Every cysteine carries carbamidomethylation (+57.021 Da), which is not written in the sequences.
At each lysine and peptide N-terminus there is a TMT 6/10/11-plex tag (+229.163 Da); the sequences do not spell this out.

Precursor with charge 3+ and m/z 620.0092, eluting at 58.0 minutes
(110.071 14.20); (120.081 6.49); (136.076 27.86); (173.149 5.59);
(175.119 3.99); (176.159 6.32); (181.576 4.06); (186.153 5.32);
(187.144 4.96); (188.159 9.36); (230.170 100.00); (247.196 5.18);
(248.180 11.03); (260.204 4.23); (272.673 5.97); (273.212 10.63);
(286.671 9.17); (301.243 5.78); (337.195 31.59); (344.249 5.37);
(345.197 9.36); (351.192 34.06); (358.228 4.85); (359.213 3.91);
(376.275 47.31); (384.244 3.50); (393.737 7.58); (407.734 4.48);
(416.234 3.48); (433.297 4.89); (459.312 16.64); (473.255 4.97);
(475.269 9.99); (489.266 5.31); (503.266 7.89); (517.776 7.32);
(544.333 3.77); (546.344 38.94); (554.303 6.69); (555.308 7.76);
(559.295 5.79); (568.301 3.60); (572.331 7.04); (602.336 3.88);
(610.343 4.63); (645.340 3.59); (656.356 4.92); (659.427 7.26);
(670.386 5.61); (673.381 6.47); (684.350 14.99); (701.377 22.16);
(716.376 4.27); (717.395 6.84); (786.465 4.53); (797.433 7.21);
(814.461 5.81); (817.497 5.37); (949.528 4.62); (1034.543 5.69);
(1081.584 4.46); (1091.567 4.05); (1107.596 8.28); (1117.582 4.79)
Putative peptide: RGEEIYGTISM(ox)K
Chance of being right: 99%
Precursor mass error: -0.8 ppm
Intensity explained: 61%
Taxon: Mus musculus
Measured neutral mass: 1857.006 Da
Annotated peaks:
(110.071 14.20) "?"; (120.081 6.49) "?"; (136.076 27.86) "imm Y"; (173.149 5.59) "?";
(175.119 3.99) "?"; (176.159 6.32) "?"; (181.576 4.06) "?"; (186.153 5.32) "?";
(187.144 4.96) "?"; (188.159 9.36) "?"; (230.170 100.00) "tag ion"; (247.196 5.18) "?";
(248.180 11.03) "?"; (260.204 4.23) "?"; (272.673 5.97) "?"; (273.212 10.63) "?";
(286.671 9.17) "b3++"; (301.243 5.78) "?"; (337.195 31.59) "?"; (344.249 5.37) "?";
(345.197 9.36) "?"; (351.192 34.06) "b4++"; (358.228 4.85) "?"; (359.213 3.91) "?";
(376.275 47.31) "y1"; (384.244 3.50) "?"; (393.737 7.58) "?"; (407.734 4.48) "b5++";
(416.234 3.48) "?"; (433.297 4.89) "?"; (459.312 16.64) "y2-CH4SO"; (473.255 4.97) "?";
(475.269 9.99) "?"; (489.266 5.31) "b6++"; (503.266 7.89) "?"; (517.776 7.32) "b7++";
(544.333 3.77) "?"; (546.344 38.94) "y3-CH4SO"; (554.303 6.69) "?"; (555.308 7.76) "b3-NH3";
(559.295 5.79) "b8-H2O++"; (568.301 3.60) "b8++"; (572.331 7.04) "b3"; (602.336 3.88) "?";
(610.343 4.63) "y3"; (645.340 3.59) "?"; (656.356 4.92) "?"; (659.427 7.26) "y4-CH4SO";
(670.386 5.61) "?"; (673.381 6.47) "a4"; (684.350 14.99) "b4-NH3"; (701.377 22.16) "b4";
(716.376 4.27) "?"; (717.395 6.84) "?"; (786.465 4.53) "a5"; (797.433 7.21) "b5-NH3";
(814.461 5.81) "b5"; (817.497 5.37) "y6-CH4SO"; (949.528 4.62) "?"; (1034.543 5.69) "b7";
(1081.584 4.46) "?"; (1091.567 4.05) "?"; (1107.596 8.28) "?"; (1117.582 4.79) "b8-H2O"

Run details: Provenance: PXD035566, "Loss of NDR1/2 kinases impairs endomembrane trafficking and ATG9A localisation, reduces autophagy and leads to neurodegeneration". Source organism: Mus musculus. Recorded for this sample: strain: C57BL/6J background; material: hippocampus; time: postnatal day 20; extract: total proteome (phospho-enrichment flow-through), high-pH reversed-phase fraction; tmt mix: 5 control and 5 Ndr1/2 double knockout hippocampi; fraction: high-pH fraction 4. Digest: trypsin. Which instrument and fragmentation? Orbitrap Eclipse and HCD.